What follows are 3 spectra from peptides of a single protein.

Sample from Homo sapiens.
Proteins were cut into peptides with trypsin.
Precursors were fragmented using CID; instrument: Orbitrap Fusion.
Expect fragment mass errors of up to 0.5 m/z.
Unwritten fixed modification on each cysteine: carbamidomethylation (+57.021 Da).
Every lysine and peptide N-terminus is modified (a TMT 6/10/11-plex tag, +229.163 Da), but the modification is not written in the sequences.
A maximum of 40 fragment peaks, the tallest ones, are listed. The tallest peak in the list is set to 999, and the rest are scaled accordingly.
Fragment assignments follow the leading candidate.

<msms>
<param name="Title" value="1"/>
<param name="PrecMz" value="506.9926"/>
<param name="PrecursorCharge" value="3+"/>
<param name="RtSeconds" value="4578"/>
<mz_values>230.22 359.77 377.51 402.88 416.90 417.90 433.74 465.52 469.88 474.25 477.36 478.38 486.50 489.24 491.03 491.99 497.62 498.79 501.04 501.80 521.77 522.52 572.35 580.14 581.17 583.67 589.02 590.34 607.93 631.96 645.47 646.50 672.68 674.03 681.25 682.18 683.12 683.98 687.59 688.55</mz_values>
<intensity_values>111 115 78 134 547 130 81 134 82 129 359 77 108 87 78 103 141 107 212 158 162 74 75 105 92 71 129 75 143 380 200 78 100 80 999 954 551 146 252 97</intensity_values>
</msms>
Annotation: y2 at 477.36; y3 at 590.34; y4 at 687.59; y6++ at 580.14; b2++ at 359.77; b3++ at 416.90; b4++ at 465.52; b5++ at 521.77; p-H2O+++ at 501.04; y2 isotope at 478.38; y4 isotope at 688.55
Best hit: MKNPITK (0.99)

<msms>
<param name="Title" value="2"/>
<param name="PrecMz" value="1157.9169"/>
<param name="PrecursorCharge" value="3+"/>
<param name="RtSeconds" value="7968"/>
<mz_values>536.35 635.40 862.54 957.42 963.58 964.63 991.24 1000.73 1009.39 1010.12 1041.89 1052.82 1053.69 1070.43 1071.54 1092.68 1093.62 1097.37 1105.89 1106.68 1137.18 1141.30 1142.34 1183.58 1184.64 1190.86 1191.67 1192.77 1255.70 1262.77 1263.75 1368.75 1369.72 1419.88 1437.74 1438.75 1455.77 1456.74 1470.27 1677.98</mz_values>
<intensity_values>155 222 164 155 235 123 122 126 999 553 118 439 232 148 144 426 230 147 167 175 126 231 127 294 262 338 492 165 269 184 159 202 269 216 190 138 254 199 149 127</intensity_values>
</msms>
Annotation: y2 at 536.35; y3 at 635.40; y5 at 862.54; y6 at 963.58; y7 at 1092.68; y8 at 1191.67; y9 at 1262.77; y16++ at 1009.39; b6 at 957.42; b7 at 1070.43; b8 at 1183.58; b10 at 1368.75; b11 at 1455.77; b16++ at 991.24; b17++ at 1041.89; b18++ at 1105.89; b19++ at 1141.30; b20++ at 1190.86; b11-H2O at 1437.74; y17++ or y26+++ at 1052.82; y6 isotope at 964.63; y7 isotope at 1093.62; b8 isotope at 1184.64; y8 isotope at 1192.77; y9 isotope at 1263.75; b11 isotope at 1456.74
Best hit: SCHDLDLLGQSPGWGQTQAVETNIVCK (0.99)

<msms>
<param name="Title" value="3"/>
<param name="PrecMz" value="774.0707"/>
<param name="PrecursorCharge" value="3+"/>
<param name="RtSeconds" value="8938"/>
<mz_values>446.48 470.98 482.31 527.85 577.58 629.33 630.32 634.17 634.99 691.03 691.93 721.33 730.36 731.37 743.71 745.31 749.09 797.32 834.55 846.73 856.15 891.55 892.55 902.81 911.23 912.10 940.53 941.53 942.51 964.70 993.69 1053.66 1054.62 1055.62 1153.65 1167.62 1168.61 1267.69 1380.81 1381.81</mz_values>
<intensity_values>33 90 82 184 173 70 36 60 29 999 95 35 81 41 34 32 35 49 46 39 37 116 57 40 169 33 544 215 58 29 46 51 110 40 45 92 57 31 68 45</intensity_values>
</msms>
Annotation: y3 at 482.31; y4 at 629.33; y5 at 730.36; y7 at 940.53; y7++ at 470.98; y8 at 1053.66; y9 at 1167.62; b5 at 721.33; b6 at 834.55; b7 at 891.55; b8 at 1054.62; b9 at 1153.65; b9++ at 577.58; b10 at 1267.69; b11 at 1380.81; b11++ at 691.03; b14++ at 846.73; b15-H2O++ at 911.23; y4 isotope at 630.32; y5 isotope at 731.37; b7 isotope at 892.55; y7 isotope at 941.53; b8 isotope at 1055.62; y9 isotope at 1168.61; b11 isotope at 1381.81
Best hit: SFADALGYVNLPLTFFCR (0.99)

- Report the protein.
  SH3 domain-binding protein 4 (SH3BP4, Q9P0V3).

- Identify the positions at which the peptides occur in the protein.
  SCHDLDLLGQSPGWGQTQAVETNIVCK (296-322), SFADALGYVNLPLTFFCR (771-788), MKNPITK (924-930).

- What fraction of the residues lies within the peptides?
  They cover 52 of 963 residues (5%).